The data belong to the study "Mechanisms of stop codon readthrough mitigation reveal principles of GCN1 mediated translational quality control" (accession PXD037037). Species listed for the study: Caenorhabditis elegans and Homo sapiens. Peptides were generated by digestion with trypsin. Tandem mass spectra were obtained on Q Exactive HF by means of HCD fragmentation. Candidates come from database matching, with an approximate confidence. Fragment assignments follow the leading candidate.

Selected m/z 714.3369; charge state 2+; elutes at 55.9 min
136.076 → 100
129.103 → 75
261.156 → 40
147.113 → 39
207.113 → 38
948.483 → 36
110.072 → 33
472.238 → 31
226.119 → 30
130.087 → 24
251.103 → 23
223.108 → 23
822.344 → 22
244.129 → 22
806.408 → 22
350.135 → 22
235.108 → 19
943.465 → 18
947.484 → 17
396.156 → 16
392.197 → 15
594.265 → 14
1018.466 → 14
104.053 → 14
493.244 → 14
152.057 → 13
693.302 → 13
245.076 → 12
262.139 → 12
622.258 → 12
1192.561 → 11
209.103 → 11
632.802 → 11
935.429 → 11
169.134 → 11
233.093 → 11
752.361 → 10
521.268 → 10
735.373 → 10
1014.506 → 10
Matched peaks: 104.053 M immonium; 110.072 H immonium; 129.103 y1-H2O+; 130.087 y1-NH3+; 136.076 Y immonium; 147.113 y1+; 207.113 internal YA-CO; 209.103 internal AH; 223.108 a2+; 233.093 b2-H2O+; 235.108 internal YA; 244.129 y2-NH3+; 251.103 b2+; 261.156 y2+; 392.197 y3+; 396.156 b3-H2O+; 472.238 y8++; 493.244 y4+; 594.265 a5+; 622.258 b5+; 632.802 y11++; 693.302 b6+; 735.373 y6+; 806.408 y7+; 822.344 b7+; 935.429 b8+; 943.465 y8+; 1014.506 y9+; 1018.466 b9-H2O+
Possible identities:
1. YSYAHAEITMNK - 99%
PTMs: none | Calculated monoisotopic mass: 1426.6551 Da | Mass error: +2.9 ppm | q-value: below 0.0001 | Species: Caenorhabditis elegans